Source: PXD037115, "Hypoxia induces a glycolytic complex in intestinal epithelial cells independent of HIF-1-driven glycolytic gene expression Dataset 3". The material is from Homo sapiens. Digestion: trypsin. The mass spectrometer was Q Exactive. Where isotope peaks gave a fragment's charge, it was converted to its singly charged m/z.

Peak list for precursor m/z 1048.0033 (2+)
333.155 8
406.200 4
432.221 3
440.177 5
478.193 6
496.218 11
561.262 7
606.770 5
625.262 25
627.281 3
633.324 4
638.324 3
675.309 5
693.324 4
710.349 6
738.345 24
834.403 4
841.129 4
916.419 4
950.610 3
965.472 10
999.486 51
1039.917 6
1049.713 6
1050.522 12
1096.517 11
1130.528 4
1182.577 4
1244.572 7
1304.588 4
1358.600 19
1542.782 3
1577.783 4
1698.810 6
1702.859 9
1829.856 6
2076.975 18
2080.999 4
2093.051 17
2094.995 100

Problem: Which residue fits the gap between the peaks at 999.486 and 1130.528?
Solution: Here the gap is 131.042, a match for methionine (M) with its residue mass of 131.040.

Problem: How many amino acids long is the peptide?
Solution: Number of residues: 17.

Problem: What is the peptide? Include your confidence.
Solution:
#1 NAFYEILNMPNLNEEQR | 0.99

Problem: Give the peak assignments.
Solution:
m/z 333.155: b3+
m/z 406.200: YEI internal
m/z 432.221: y3+
m/z 496.218: b4+
m/z 561.262: y4+
m/z 625.262: b5+
m/z 675.309: y5+
m/z 710.349: a6+
m/z 738.345: b6+
m/z 834.403: b7-NH3+
m/z 965.472: b8+
m/z 999.486: y8+
m/z 1096.517: b9+
m/z 1130.528: y9+
m/z 1244.572: y10+
m/z 2094.995: parent+

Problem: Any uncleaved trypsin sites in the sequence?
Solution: Zero missed sites.

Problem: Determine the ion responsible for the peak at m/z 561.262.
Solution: m/z 561.262 is labelled y4+, which refers to the last 4 residues (EEQR), charge 1+.